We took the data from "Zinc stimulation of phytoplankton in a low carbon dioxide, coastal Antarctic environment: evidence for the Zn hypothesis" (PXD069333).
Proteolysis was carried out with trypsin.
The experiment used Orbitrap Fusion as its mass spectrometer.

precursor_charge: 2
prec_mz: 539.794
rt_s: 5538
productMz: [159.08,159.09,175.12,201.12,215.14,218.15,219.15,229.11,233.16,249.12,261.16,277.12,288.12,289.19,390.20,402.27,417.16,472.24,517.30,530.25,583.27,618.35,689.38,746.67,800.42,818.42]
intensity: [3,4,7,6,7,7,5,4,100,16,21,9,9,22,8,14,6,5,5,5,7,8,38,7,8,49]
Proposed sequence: LFEATDLAAK - confident
Modifications: none
Theoretical neutral mass: 1077.5706 Da
Cleavages seen: 7 of 9
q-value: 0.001
Precursor neutral mass: 1077.573 Da
Order not shown by the fragments: L1-F2, A9-K10
Ions assigned:
  233.16 a2
  818.42 y8
  689.38 y7
  289.19 y3
  261.16 b2
  249.12 int(FE-CO)
  402.27 y4
  277.12 int(FE)
  288.12 int(ATD)
  618.35 y6
  800.42 y8-H2O
  390.20 b3
  218.15 y2
  201.12 y2-NH3
  517.30 y5